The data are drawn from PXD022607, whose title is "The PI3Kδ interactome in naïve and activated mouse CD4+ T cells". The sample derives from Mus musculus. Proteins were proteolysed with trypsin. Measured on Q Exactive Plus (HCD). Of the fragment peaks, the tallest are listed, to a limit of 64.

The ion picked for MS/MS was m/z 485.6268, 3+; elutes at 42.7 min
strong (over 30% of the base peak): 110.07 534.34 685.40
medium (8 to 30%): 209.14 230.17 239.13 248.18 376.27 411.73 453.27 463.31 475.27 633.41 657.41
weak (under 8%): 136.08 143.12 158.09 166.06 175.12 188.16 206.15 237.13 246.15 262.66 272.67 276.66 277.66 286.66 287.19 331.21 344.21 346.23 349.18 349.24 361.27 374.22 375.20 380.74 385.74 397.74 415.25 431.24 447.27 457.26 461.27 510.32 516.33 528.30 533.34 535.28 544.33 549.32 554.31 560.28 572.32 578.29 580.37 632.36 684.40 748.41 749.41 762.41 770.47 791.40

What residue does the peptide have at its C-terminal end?
Lysine [K].

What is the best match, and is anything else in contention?
- [+229.1629]-GSTPLHVASK[+229.1629] 99%

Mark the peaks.
immonium H at 110.07, internal HV-CO at 209.14, tag ion at 230.17, internal HV at 237.13, b1 at 287.19, a2 at 346.23, b2 at 374.22, y1 at 376.27, y5^2 at 385.74, b6^2 at 411.73, a3 at 447.27, b3-H2O at 457.26, b7^2 at 461.27, y2 at 463.31, b3 at 475.27, y3-H2O at 516.33, y3 at 534.34, a4 at 544.33, b4-H2O at 554.31, b4 at 572.32, y4 at 633.41, a5 at 657.41, b5 at 685.40, y5 at 770.47

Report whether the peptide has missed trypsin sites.
The peptide contains none.

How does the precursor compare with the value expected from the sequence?
Theoretical m/z = 485.6292, thus error = -5.0 ppm.